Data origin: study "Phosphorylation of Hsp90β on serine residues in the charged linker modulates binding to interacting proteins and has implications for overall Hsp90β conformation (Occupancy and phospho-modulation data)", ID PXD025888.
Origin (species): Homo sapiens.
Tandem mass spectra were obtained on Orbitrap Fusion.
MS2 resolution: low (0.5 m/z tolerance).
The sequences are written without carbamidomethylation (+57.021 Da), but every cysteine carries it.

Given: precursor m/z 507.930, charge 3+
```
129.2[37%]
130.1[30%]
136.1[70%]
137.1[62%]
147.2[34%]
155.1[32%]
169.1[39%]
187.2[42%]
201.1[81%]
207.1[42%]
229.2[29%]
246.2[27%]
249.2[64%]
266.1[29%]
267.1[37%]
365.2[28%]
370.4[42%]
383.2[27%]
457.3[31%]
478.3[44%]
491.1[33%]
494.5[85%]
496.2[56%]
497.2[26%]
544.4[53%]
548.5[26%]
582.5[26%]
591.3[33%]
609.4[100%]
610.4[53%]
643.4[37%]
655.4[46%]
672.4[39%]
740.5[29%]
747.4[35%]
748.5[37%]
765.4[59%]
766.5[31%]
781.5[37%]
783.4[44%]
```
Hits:
  EHTQLLQQSSSQK[+8.0142], 0.99
Protein match: E3 ubiquitin-protein ligase LRSAM1 (LRSAM1, Q6UWE0)
Measured neutral mass: 1520.768 Da
Peak assignments: b5 609.4, b4 496.2, y5 544.4, b5+i 610.4, b4-18 478.3, y3 370.4, y6 672.4, b2 267.1, b5-18 591.3, y1 155.1, y4 457.3, y2-17 266.1, y4(2+) 229.2